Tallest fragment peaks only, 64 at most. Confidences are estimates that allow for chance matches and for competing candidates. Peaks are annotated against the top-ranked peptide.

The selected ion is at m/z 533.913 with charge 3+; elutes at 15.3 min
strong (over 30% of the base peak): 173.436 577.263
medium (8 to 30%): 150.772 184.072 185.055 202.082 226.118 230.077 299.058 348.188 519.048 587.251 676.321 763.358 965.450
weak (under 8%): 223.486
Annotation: 202.082 -> a2, 230.077 -> b2, 348.188 -> y3, 577.263 -> y5, 676.321 -> y6, 763.358 -> y7, 965.450 -> y9
First choice: NDYNKTTSVNDSNK
Reliability: 90%
Mods: none
Theoretical neutral mass: 1598.7172 Da
Explained intensity: 45%
Bonds covered: 6 of 13
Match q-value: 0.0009
Protein match: Transcription termination factor Rho (rho, Q180Y6)
Residues: 114-127
Observed mass: 1598.717 Da
Order not shown by the fragments: N1-D2, Y3-K5, N10-D11, S12-K14

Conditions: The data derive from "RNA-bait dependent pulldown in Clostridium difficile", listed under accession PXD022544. The sample analysed here came from Clostridioides difficile 630. Conditions of this sample: strain: 630; material: cell lysate; extract: RNA-bait pull-down eluate (streptavidin beads). The proteins underwent trypsin digestion. For these measurements the instrument was Orbitrap Fusion and fragmentation was done by HCD.